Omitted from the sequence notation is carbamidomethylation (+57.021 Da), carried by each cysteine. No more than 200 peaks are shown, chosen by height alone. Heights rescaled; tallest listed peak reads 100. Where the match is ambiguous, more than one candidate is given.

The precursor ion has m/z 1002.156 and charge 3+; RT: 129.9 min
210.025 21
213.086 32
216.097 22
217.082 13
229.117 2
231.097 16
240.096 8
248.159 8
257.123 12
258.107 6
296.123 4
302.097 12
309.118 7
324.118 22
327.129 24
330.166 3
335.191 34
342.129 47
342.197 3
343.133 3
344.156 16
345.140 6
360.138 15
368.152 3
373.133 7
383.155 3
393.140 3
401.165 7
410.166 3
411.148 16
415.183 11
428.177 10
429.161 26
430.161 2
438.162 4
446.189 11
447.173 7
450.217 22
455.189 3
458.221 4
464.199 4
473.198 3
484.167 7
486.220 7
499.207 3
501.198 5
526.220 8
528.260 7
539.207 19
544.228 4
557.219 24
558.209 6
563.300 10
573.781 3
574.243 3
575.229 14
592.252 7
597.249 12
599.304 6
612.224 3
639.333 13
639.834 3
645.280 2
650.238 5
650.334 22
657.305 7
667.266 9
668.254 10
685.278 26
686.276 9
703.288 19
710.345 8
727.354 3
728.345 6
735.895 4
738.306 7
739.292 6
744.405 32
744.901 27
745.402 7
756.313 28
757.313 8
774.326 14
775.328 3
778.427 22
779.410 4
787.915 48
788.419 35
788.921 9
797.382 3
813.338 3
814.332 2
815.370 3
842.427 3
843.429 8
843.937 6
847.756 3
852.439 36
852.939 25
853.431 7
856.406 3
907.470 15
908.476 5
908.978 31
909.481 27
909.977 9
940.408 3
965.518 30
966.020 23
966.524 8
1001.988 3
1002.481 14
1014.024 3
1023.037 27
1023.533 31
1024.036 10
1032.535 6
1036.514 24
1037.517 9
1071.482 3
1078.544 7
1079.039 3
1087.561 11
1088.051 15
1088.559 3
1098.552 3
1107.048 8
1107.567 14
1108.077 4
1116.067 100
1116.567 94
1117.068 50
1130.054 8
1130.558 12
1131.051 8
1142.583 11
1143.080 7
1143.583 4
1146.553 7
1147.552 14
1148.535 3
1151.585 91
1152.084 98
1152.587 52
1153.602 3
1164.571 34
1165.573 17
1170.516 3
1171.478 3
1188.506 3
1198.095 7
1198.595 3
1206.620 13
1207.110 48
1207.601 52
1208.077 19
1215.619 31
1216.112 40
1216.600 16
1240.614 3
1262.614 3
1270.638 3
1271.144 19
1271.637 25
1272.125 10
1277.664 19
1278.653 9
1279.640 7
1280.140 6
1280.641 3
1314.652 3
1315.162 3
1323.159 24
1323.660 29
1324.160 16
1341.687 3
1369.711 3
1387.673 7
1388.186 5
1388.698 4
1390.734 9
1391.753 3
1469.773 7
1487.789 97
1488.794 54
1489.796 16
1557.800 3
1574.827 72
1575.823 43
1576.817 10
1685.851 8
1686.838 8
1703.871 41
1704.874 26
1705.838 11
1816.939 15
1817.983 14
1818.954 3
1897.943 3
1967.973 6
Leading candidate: ETESQQAGEDLLESPLLQEEKSIDSTK
Probability: 99%
Close rivals: none in contention
Formula: C125H206N32O53 | Share of listed intensity explained: 83% | Backbone bonds with an ion: 24 of 26 | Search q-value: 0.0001 | Neutral mass: 3003.446 Da | Order taken from the database: E1-T2, T26-K27
Interpreted peaks: 1116.067 y20(2+), 1152.084 y21(2+) iso1, 1487.789 y13, 1116.567 y20(2+) iso1, 1151.585 y21(2+), 1574.827 y14, 1488.794 y13 iso1, 1152.587 y21(2+) iso2, 1207.601 y22-NH3(2+) iso1, 1117.068 y20(2+) iso2, 787.915 y14(2+), 1207.110 y22-NH3(2+), 342.129 b3-H2O, 1575.823 y14 iso1, 1703.871 y15, 1216.112 y22(2+) iso1, 852.439 y15(2+), 788.419 y14(2+) iso1, 1164.571 y10, 335.191 y3, 744.405 y13(2+), 213.086 b2-H2O, 908.978 y16(2+), 1215.619 y22(2+), 1023.533 y18(2+) iso1, 965.518 y17(2+), 1323.660 y24(2+) iso1, 756.313 b7-H2O, 909.481 y16(2+) iso1, 744.901 y13(2+) iso1, 1023.037 y18(2+), 1704.874 y15 iso1, 429.161 b4-H2O, 685.278 b6-H2O, 1271.637 y23-NH3(2+) iso1, 852.939 y15(2+) iso1, 327.129 internal ESQ-H2O, 1036.514 y9, 557.219 b5-H2O, 1323.159 y24(2+), 966.020 y17(2+) iso1, 450.217 y4, 650.334 y6, 216.097 internal SQ, 778.427 y7, 1277.664 y11, 1271.144 y23-NH3(2+), 703.288 b6, 1165.573 y10 iso1, 1324.160 y24(2+) iso2, 344.156 internal SQQ, 1489.796 y13 iso2, 231.097 b2, 1816.939 y16, 360.138 b3, 907.470 y8, 575.229 b5, 774.326 b7, 1107.567 y20-NH3(2+), 1147.552 y10-NH3, 1206.620 y22-H2O(2+), 217.082 internal ES, 639.333 y11(2+), 257.123 internal QQ, 302.097 internal GED, 1142.583 y21-H2O(2+), 415.183 internal GEDL, 446.189 internal TESQ, 1087.561 y19(2+), 1024.036 y18(2+) iso2, 1576.817 y14 iso2, 563.300 y5, 1037.517 y9 iso1, 686.276 b6-H2O iso1, 1390.734 y12, 788.921 y14(2+) iso2, 909.977 y16(2+) iso2, 1685.851 y15-H2O, 757.313 b7-H2O iso1, 248.159 y2, 240.096 internal QE-H2O, 1107.048 y20-H2O(2+), 966.524 y17(2+) iso2, 843.429 y15-H2O(2+), 1387.673 y25(2+), 447.173 b4, 1143.080 y21-H2O(2+) iso1, 1146.553 y10-H2O, 1469.773 y13-H2O, 1279.640 y23(2+), 745.402 y13(2+) iso2, 1078.544 y19-H2O(2+), 373.133 internal AGED, 558.209 b5-NH3, 345.140 internal ESQ, 258.107 internal QE, 843.937 y15-H2O(2+) iso1, 1280.140 y23(2+) iso1, 1388.186 y25(2+) iso1, 908.476 y8 iso1, 779.410 y14-NH3(2+), 1388.698 y25(2+) iso2, 1108.077 y20-NH3(2+) iso1, 1143.583 y21-H2O(2+) iso2, 735.895 y13-NH3(2+), 1270.638 y23-H2O(2+), 1314.652 y24-NH3(2+), 1280.641 y23(2+) iso2, 1557.800 y14-NH3, 1171.478 b11-NH3, 1079.039 y19-H2O(2+) iso1, 1014.024 y18-H2O(2+), 1188.506 b11, 343.133 b3-H2O iso1, 813.338 b8-H2O, 639.834 y11(2+) iso1, 473.198 internal ESQQ, 330.166 internal LES, 1315.162 y24-NH3(2+) iso1, 573.781 y10-H2O(2+), 775.328 b7 iso1, 430.161 b4-H2O iso1, 229.117 internal DL

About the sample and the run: The sample comes from Arabidopsis thaliana. Flower buds lysed in Tris/NaCl/Triton buffer; anti-GFP (or anti-HA control) magnetic microbead IP on MACS columns; on-bead elution, trypsin digestion; nanoLC-MS/MS on EASY-nLC 1000 with Q Exactive Plus. Conditions of this sample: strain: Col-0; material: flower buds. Protein digestion was performed with trypsin.